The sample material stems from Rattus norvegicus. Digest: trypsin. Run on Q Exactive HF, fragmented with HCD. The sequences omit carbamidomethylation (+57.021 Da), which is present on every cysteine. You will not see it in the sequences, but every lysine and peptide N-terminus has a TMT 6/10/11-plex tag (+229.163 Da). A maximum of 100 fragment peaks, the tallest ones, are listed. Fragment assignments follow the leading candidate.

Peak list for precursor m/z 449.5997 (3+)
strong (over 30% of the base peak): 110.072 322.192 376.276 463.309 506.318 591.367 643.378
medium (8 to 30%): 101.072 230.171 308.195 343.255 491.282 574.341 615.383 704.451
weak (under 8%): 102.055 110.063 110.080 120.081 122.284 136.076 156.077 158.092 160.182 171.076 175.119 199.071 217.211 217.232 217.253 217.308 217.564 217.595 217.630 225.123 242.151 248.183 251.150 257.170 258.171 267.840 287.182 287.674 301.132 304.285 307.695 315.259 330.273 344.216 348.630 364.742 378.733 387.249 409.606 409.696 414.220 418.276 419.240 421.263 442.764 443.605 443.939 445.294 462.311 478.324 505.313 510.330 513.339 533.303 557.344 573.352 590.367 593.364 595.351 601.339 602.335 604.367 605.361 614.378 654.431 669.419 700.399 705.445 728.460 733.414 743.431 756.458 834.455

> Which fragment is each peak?
110.07 = imm H, 376.28 = y1, 230.17 = cleaved tag, 491.28 = b2, 257.17 = y2^2, 733.41 = b4, 513.34 = y2, 604.37 = b3, 344.22 = b1, 120.08 = imm F, 307.70 = y3^2, 614.38 = y3, 102.06 = imm E, 743.43 = y4, 834.46 = b5

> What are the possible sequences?
1) NFIETHK: 99%
Another precursor seems to contribute: IYHLQSK/3 at m/z 449.61, with 463.31 = y2, 506.32 = b2, 591.37 = y3, 643.38 = b3, 704.45 = y4, 756.46 = b4